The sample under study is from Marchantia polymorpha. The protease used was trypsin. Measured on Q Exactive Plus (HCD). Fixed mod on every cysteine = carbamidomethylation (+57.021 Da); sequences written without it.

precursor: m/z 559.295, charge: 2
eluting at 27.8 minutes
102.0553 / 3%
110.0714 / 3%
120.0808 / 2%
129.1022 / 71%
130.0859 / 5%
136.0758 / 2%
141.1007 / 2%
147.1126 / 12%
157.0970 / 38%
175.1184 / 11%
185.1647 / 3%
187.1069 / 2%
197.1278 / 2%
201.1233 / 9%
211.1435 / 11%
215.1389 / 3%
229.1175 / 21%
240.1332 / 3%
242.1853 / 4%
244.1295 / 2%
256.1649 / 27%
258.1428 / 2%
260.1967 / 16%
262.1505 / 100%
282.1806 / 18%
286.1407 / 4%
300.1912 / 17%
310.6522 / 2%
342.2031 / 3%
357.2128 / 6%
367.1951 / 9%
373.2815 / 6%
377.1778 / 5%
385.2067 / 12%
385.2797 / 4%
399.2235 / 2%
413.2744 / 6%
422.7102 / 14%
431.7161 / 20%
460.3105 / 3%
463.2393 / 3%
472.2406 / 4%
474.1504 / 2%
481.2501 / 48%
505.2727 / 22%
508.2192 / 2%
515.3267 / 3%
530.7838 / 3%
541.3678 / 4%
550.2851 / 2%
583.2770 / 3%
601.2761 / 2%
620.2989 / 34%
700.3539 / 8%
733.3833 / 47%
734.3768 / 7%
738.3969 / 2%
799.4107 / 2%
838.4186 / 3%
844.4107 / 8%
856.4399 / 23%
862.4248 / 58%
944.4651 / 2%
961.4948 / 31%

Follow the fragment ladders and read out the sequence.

The precursor at m/z 559.295 with charge 2+ has a neutral mass of 1116.575 Da.

y ions in order from the C-terminus, measured from water plus a proton (19.018):
y1 175.1184: +156.1006 = R
y2 262.1505: +87.0321 = S
y3 377.1778: +115.0273 = D
y4 505.2727: +128.0949 = K
y5 620.2989: +115.0262 = D
y6 733.3833: +113.0844 = L/I
y7 862.4248: +129.0415 = E
y8 961.4948: +99.0700 = V
What is left from the last y ion to MH+: 156.09 = possibly R, or G + V (order not shown)

b series, read from the N-terminus, starting from a proton (1.007):
b? 157.0970: +156.0897 = possibly R, or G + V (order not shown)
b? 256.1649: +99.0679 = V
b? 385.2067: +129.0418 = E
b? 856.4399: +471.2332 = a stretch of undetermined residues
MH+ - H2O - last b ion: 243.13 = possibly D + K, or R + S (order not shown)

These steps get as far as [gap 156.0897]VELDKDSR, leaving the gaps open. Each L may be isoleucine.

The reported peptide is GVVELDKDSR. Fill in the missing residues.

156.0897 Da is GV, whose residues add up to 156.090.
Its calculated mass is 1116.578 Da, and the precursor gives 1116.575.

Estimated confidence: 99%
Peak annotations:
175.1184 → y1
262.1505 → y2
377.1778 → y3
505.2727 → y4
620.2989 → y5
310.6522 → y5++
733.3833 → y6
367.1951 → y6++
862.4248 → y7
431.7161 → y7++
961.4948 → y8
481.2501 → y8++
530.7838 → y9++
157.0970 → b2
256.1649 → b3
385.2067 → b4
856.4399 → b8
472.2406 → b9++
844.4107 → y7-H2O
422.7102 → y7-H2O++
944.4651 → y8-NH3
129.1022 → a2
357.2128 → a4
550.2851 → precursor-H2O++
201.1233 → internal-VE-CO
229.1175 → internal-VE
244.1295 → internal-DK
342.2031 → internal-VEL
102.0553 → imm. E